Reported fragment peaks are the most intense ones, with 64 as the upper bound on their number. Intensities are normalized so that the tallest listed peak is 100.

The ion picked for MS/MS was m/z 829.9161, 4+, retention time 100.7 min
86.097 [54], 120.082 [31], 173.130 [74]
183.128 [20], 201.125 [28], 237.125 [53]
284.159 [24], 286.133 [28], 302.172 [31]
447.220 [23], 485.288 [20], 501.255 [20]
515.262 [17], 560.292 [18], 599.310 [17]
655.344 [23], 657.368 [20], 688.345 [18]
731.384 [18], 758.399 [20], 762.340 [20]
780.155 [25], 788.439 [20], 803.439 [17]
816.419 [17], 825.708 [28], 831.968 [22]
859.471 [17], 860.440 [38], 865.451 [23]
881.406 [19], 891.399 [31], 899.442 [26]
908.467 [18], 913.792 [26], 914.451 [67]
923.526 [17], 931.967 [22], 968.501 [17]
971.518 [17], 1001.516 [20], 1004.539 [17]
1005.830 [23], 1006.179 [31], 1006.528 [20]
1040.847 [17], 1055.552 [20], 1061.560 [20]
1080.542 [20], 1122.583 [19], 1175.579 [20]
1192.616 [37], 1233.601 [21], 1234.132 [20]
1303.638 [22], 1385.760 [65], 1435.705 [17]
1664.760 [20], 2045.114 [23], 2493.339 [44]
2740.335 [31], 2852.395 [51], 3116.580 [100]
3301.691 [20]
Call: SLTYLDGTELDFVKEGLNEGFKFNNPNVR
Estimated confidence: 90%
Not ruled out: nothing close
Monoisotopic mass: 3315.6412 Da
Error: -1.8 ppm
Cleavages seen: 10 of 28
Precursor neutral mass: 3315.635 Da
Annotation: y27 = 3116.580; a2 = 173.130; Imm-L/I = 86.097; y25 = 2852.395; y7 = 860.440; y10 = 1192.616; Imm-F = 120.082; b3 = 302.172; b2 = 201.125; y24^3 = 913.792; b3-H2O = 284.159; y26^3 = 1005.830; b4-H2O = 447.220; y11-H2O = 1303.638; y16^2 = 931.967; y21^2 = 1233.601; y10-NH3 = 1175.579; y4 = 485.288; y8-NH3 = 971.518; y12 = 1435.705

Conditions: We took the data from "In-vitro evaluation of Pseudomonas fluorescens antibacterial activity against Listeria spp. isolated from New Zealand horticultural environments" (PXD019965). The sample originates from Pseudomonas fluorescens. Sample conditions: material: cells; medium: BHI broth; time: 24 h growth; extract: whole-cell lysate, tryptic digest. Digestion protease: trypsin. What were the spectra measured on? TripleTOF 6600.